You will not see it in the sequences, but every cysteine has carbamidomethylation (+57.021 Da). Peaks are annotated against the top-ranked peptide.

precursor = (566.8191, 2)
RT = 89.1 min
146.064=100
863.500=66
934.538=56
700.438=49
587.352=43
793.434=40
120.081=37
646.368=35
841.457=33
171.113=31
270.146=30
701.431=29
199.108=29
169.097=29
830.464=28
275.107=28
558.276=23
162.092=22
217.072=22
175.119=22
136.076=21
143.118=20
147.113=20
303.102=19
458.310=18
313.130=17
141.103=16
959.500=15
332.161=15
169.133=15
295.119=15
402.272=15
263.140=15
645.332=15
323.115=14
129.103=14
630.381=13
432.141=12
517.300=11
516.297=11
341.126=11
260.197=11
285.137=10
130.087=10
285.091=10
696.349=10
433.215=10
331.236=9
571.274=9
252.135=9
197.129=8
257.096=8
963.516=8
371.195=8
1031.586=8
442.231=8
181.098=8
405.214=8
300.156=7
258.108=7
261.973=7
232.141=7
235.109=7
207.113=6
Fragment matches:
175.119,y1
232.141,y2
458.310,y4
587.352,y5
700.438,y6
863.500,y7
934.538,y8
1031.586,y9
516.297,y9^2
199.108,b2
270.146,b3
181.098,b2-18
252.135,b3-18
171.113,a2
332.161,internal PAY
136.076,imm Y
Match: TPAYIEILGR
Chance of being right: 90%
Formula: C52H85N13O15
Calculated monoisotopic mass: 1131.6288 Da
Precursor mass error: -4.6 ppm
Matched intensity: 33%
Backbone bonds with an ion: 8 of 9
Neutral mass: 1131.624 Da

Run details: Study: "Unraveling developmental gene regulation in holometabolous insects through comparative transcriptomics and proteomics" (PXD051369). Taxon: Bombyx mori. Conditions of this sample: material: whole animal; time: pupa, day 3 post-pupation; stage: pupa. Peptides were generated by digestion with trypsin. Measured on Orbitrap Exploris 480 (HCD).